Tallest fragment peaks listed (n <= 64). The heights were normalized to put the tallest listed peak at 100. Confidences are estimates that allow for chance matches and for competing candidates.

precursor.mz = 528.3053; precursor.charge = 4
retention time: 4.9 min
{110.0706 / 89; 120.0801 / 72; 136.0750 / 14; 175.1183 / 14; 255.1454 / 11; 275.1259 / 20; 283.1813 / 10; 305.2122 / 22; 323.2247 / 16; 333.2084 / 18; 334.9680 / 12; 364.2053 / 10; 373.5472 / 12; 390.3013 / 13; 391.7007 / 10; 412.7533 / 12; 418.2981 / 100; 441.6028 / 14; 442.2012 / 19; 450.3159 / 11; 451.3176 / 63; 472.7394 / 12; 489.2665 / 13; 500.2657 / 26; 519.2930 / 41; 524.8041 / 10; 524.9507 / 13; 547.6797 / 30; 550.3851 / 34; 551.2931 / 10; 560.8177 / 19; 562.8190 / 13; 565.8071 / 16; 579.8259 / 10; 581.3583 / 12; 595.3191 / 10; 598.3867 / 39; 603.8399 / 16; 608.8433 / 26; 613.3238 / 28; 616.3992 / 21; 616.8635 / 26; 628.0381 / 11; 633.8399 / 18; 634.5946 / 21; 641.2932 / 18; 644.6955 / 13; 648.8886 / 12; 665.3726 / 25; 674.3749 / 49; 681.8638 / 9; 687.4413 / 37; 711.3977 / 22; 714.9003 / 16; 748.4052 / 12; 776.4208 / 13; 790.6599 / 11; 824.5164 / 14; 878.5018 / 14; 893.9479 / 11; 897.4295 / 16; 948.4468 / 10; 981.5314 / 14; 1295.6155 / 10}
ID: (tmtpro)-LPTFDLASHHHVK(tmtpro) (secure, 99%)
Modified residues: a TMTpro tag on the N-terminus and a TMTpro tag on K13 | Formula: C85[13C]14H154N22[15N]4O24 | Cleavages seen: 9 of 12 | Source protein: Mitogen-activated protein kinase kinase kinase 5 (MAP3K5, Q99683) | Stretches of unproven order: P2-T3, L6-A7, S8-H9
Ions assigned:
{110.0706 / 89 imm H; 120.0801 / 72 imm F; 136.0750 / 14 ?; 175.1183 / 14 ?; 255.1454 / 11 ?; 275.1259 / 20 int. HH; 283.1813 / 10 ?; 305.2122 / 22 tag ion; 323.2247 / 16 ?; 333.2084 / 18 ?; 334.9680 / 12 ?; 364.2053 / 10 ?; 373.5472 / 12 ?; 390.3013 / 13 a1; 391.7007 / 10 ?; 412.7533 / 12 y4++; 418.2981 / 100 b1; 441.6028 / 14 ?; 442.2012 / 19 ?; 450.3159 / 11 ?; 451.3176 / 63 y1; 472.7394 / 12 ?; 489.2665 / 13 ?; 500.2657 / 26 ?; 519.2930 / 41 ?; 524.8041 / 10 y6++; 524.9507 / 13 ?; 547.6797 / 30 ?; 550.3851 / 34 y2; 551.2931 / 10 ?; 560.8177 / 19 ?; 562.8190 / 13 ?; 565.8071 / 16 ?; 579.8259 / 10 ?; 581.3583 / 12 ?; 595.3191 / 10 ?; 598.3867 / 39 b3-H2O; 603.8399 / 16 ?; 608.8433 / 26 ?; 613.3238 / 28 ?; 616.3992 / 21 b3; 616.8635 / 26 y8++; 628.0381 / 11 ?; 633.8399 / 18 ?; 634.5946 / 21 ?; 641.2932 / 18 ?; 644.6955 / 13 ?; 648.8886 / 12 ?; 665.3726 / 25 y9-H2O++; 674.3749 / 49 y9++; 681.8638 / 9 ?; 687.4413 / 37 y3; 711.3977 / 22 ?; 714.9003 / 16 ?; 748.4052 / 12 ?; 776.4208 / 13 ?; 790.6599 / 11 ?; 824.5164 / 14 y4; 878.5018 / 14 b5; 893.9479 / 11 ?; 897.4295 / 16 ?; 948.4468 / 10 ?; 981.5314 / 14 ?; 1295.6155 / 10 ?}

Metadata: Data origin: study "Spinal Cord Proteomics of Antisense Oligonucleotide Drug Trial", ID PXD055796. The sample was prepared from Homo sapiens. The peptides result from digestion with trypsin. Instrument = Orbitrap Astral; fragmentation = HCD.